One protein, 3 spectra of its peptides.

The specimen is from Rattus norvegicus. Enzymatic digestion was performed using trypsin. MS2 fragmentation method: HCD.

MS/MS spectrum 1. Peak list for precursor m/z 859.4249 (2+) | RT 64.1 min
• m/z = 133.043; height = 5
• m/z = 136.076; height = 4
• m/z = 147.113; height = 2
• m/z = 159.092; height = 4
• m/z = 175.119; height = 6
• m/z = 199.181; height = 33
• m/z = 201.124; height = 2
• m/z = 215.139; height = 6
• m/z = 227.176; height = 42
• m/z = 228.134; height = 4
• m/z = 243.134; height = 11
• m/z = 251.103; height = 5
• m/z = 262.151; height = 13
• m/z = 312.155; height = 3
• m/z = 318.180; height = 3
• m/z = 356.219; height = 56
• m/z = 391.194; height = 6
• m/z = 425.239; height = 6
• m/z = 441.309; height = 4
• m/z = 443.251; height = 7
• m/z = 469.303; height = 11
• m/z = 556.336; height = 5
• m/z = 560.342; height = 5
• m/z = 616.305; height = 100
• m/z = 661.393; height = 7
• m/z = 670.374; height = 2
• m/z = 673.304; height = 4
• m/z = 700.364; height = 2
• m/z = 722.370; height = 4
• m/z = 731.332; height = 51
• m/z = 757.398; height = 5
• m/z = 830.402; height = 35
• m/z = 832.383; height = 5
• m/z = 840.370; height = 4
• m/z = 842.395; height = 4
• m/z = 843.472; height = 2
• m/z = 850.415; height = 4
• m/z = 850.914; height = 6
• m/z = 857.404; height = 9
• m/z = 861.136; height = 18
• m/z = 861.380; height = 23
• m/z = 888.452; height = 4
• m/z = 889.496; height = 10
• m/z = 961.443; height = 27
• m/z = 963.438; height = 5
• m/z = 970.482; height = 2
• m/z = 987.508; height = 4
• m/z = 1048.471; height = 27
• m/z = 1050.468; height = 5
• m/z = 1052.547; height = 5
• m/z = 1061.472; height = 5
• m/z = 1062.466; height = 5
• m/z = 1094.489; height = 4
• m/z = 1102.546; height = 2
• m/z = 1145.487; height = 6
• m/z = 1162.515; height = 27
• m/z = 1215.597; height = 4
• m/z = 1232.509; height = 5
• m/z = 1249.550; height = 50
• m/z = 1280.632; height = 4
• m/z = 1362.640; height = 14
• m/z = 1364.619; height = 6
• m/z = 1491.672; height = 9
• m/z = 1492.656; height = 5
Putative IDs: {"LLELSNSMVDPQESR": 0.99}
Assignments:
175.119  y1
199.181  a2
201.124  internal-LS
215.139  internal-LE-CO
227.176  b2
243.134  internal-LE
262.151  y2
312.155  internal-VDP
356.219  b3
391.194  y3
441.309  a4
443.251  internal-LELS
469.303  b4
556.336  b5
616.305  y5
670.374  b6
673.304  y12-NH3++
731.332  y6
830.402  y7
850.415  p-H2O++
850.914  p-NH3++
888.452  b8
961.443  y8
970.482  b9-NH3
1048.471  y9
1102.546  b10
1145.487  y10-NH3
1162.515  y10
1249.550  y11
1362.640  y12
1491.672  y13

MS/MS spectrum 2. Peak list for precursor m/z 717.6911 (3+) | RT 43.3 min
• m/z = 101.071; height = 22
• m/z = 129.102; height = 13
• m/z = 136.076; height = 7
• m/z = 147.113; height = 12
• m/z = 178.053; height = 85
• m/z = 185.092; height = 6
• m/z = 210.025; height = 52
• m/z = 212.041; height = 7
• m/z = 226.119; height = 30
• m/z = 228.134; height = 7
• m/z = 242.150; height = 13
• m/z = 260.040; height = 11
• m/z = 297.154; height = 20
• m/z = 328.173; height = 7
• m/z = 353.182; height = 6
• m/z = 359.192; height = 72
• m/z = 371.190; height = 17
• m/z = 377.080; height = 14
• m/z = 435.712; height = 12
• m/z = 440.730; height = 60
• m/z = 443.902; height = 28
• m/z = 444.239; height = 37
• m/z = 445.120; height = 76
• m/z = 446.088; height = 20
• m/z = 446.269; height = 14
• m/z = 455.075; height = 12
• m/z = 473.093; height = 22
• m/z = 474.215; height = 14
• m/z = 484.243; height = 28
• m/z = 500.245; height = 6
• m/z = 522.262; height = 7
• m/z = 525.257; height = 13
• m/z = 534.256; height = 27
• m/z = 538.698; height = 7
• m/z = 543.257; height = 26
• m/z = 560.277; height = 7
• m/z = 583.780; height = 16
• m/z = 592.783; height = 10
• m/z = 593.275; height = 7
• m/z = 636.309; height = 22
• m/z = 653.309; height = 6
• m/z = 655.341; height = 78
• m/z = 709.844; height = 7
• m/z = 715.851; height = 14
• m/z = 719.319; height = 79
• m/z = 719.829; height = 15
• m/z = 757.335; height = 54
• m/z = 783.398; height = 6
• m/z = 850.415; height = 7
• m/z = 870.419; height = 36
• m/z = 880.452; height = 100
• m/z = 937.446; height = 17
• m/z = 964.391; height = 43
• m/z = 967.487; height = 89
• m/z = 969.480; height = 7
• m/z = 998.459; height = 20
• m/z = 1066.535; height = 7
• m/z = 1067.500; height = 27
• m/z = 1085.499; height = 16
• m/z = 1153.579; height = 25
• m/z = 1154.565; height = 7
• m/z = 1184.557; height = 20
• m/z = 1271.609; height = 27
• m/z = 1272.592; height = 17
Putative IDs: {"KEESPGELQSVSPQPAQPDK": 0.99}
Assignments:
101.071  immonium Q
129.102  y1-H2O
147.113  y1
185.092  b3-H2O++
226.119  internal-PQ
242.150  internal-LQ
297.154  internal-QPA
328.173  y6++
353.182  internal-ELQ-H2O
359.192  y3
371.190  internal-ELQ
435.712  b8++
440.730  y8++
474.215  b4
484.243  y9++
522.262  internal-PQPAQ
534.256  b10-H2O++
543.257  b10++
583.780  b11-H2O++
636.309  b12++
655.341  y6
757.335  b7
783.398  y7
870.419  b8
880.452  y8
967.487  y9
1067.500  b10-H2O
1085.499  b10
1153.579  y11
1271.609  b12

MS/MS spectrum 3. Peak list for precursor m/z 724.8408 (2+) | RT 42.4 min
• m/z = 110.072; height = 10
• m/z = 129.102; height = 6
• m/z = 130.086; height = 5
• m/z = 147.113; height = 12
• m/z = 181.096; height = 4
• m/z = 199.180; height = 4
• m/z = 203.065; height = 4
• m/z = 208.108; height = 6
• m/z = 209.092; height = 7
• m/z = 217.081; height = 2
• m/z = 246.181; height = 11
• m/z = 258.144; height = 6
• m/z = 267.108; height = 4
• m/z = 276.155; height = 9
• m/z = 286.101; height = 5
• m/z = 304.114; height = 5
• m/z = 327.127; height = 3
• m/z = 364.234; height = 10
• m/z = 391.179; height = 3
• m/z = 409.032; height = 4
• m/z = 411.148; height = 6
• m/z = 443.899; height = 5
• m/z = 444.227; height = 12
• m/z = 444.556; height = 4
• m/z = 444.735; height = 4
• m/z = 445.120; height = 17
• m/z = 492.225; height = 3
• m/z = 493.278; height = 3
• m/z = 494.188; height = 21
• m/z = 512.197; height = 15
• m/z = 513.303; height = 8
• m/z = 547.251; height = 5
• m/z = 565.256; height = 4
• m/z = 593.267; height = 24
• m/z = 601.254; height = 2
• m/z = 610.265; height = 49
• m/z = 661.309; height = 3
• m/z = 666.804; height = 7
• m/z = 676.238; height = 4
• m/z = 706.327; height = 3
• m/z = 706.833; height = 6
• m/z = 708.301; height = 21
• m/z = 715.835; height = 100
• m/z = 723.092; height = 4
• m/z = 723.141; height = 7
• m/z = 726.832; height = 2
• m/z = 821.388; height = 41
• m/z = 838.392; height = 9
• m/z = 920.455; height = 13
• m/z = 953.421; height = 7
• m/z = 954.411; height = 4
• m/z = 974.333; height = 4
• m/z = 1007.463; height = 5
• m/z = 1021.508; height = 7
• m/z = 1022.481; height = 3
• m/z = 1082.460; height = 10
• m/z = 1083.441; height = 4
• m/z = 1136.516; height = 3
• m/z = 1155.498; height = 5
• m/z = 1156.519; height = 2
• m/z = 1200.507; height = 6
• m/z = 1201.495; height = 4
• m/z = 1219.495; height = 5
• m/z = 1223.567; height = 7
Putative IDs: {"QPSDTVLDTTDEK": 0.99}
Assignments:
129.102  y1-H2O
130.086  y1-NH3
147.113  y1
203.065  internal-SD
208.108  b2-H2O
209.092  b2-NH3
217.081  internal-DT
258.144  y2-H2O
276.155  y2
286.101  internal-SDT-H2O
304.114  internal-SDT
391.179  y3
411.148  b4-NH3
492.225  y4
512.197  b5-NH3
593.267  y5
708.301  y6
715.835  p-H2O++
821.388  y7
838.392  b8-H2O
920.455  y8
1021.508  y9
1136.516  y10
1155.498  b11-H2O
1156.519  b11-NH3
1223.567  y11

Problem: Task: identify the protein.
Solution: GPRIN family member 3 (Gprin3, A0ABK0LZG4).

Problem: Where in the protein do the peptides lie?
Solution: KEESPGELQSVSPQPAQPDK (71-90), QPSDTVLDTTDEK (294-306), LLELSNSMVDPQESR (417-431).

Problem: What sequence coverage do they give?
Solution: Together they cover 48 out of 812 residues (6%).